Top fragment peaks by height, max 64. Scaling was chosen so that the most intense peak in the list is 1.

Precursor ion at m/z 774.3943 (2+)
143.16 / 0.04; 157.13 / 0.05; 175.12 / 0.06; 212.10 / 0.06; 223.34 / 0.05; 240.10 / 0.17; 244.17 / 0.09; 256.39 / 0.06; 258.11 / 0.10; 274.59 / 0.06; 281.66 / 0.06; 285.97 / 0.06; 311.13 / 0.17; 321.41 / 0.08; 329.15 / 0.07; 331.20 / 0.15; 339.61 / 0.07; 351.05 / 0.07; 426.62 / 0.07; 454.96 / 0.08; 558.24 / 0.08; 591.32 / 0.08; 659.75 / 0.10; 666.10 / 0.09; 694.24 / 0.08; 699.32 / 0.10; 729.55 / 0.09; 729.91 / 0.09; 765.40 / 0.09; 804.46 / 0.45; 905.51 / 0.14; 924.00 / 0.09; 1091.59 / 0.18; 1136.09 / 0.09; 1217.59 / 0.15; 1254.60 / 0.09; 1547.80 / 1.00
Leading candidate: EQAQWTPTKFPSK
Estimated confidence: 99%
Formula: C71H106N18O21 | Precursor error: -2.5 ppm | Explained intensity: 36% | Bond coverage: 6 of 12 | Measured neutral mass: 1546.774 Da | Residues the ladder does not order: E1-Q2, P7-F10, P11-K13
Explained peaks:
| m/z | ion |
|---|---|
| 804.46 | y7 |
| 1091.59 | y9 |
| 240.10 | b2-H2O |
| 311.13 | b3-H2O |
| 331.20 | y3 |
| 1217.59 | b10 |
| 905.51 | y8 |
| 258.11 | b2 |
| 765.40 | precursor-H2O++ |
| 329.15 | b3 |

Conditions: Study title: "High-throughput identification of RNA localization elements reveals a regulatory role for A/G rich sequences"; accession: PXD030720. The sample was prepared from Mus musculus. Experimental condition: material: RNA pull-down eluate from differentiated neuronal cell lysate; extract: desthiobiotinylated RNA affinity purification. Protease used: trypsin. Instrument = Q Exactive HF. Fragments with a clear isotope pattern were recalculated as singly charged ions.